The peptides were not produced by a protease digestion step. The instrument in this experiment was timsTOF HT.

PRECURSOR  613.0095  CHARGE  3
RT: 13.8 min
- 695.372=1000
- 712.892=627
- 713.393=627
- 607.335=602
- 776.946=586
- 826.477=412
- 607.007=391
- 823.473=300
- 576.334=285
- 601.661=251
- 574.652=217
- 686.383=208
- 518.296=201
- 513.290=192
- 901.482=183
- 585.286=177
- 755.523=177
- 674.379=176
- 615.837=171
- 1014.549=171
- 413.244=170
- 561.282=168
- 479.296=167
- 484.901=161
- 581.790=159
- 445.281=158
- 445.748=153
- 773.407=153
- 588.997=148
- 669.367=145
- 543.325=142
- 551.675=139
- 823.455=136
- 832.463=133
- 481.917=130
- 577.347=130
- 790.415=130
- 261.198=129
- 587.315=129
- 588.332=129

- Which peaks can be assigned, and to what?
  y(4) 445.281; y(6) +SY 695.372; y(7) +K 823.473; y(10)++ +SQI 576.334; y(12)++ +SV 669.367; y(13)++ +S 712.892; y(14)++ +K 776.946; y(14)+++ 518.296; y(15)++ +V 826.477; b(4) 413.244; b(6) +SS 587.315; b(7) +V 686.383; b(8) +S 773.407; b(9) +Q 901.482; b(10) +I 1014.549; precursor-H2O+++ 607.007; precursor-NH3+++ 607.335; y(13)++ isotope 713.393

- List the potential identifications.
  GQVKSSVSQIKSYGQLK, high, 99%